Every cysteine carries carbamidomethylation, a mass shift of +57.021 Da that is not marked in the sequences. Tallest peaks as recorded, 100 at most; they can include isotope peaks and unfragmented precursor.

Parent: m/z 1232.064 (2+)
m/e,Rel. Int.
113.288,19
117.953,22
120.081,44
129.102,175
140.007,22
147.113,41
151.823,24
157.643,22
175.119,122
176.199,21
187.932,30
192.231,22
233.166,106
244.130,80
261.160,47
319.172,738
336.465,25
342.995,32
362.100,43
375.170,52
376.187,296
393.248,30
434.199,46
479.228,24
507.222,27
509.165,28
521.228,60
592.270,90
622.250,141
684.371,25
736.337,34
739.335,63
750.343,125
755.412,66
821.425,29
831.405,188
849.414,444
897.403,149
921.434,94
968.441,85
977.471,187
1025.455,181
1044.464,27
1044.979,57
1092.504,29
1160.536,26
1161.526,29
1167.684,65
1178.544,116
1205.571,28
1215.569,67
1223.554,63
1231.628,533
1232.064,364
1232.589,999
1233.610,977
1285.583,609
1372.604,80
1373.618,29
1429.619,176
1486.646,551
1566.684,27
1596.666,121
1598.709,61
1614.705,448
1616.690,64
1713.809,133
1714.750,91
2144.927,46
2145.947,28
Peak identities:
ion	m/z
y1 +R	175.119
y3 +GS	319.172
y4 +D	434.199
y5 +S	521.228
y6 +A	592.270
y7 +F	739.335
y9 +GT	897.403
y10 +A	968.441
y11 +G	1025.455
y13 +PY	1285.583
y14 +S	1372.604
y15 +G	1429.619
y16 +G	1486.646
y17 +Q	1614.705
y18 +V	1713.809
y19++ +K	921.434
y21++ +MD	1044.464
b2 +LF	261.160
b3 +D	376.187
b4 +M	507.222
b5 +D	622.250
b6 +K	750.343
b7 +V	849.414
b8 +Q	977.471
b11 +GGS	1178.544
b21	2144.927
y17-H2O	1596.666
b7-H2O	831.405
b11-H2O	1160.536
b11-NH3	1161.526
b22-H2O++	1092.504
a2	233.166
a4	479.228
precursor-NH3++	1223.554
precursor++	1232.064
int. DK	244.130
int. DMD	362.100
int. MDK	375.170
int. FDMD	509.165
imm(F)	120.081
y14 13C	1373.618
b21 13C	2145.947
Proposed peptide: LFDMDKVQGGSPYGAGTFASDGSR
Estimated probability: 0.99
PTMs: none
Calculated monoisotopic mass: 2462.1172 Da
Protein: NAD(P)H dehydrogenase (quinone) (LOC100829171, I1HSC0)
Location: 152-175
Observed mass: 2462.113 Da
Order taken from the database: L1-F2, P12-Y13, G16-T17, G22-S23

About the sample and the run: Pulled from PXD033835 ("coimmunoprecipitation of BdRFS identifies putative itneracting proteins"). The sample analysed here came from Brachypodium distachyon. The sample: material: leaf; health: healthy; extract: co-immunoprecipitation eluate, in-gel trypsin digest. Protease: trypsin. Run on Q Exactive HF. Fragment m/z values are singly charged equivalents where a charge could be assigned, and as recorded otherwise.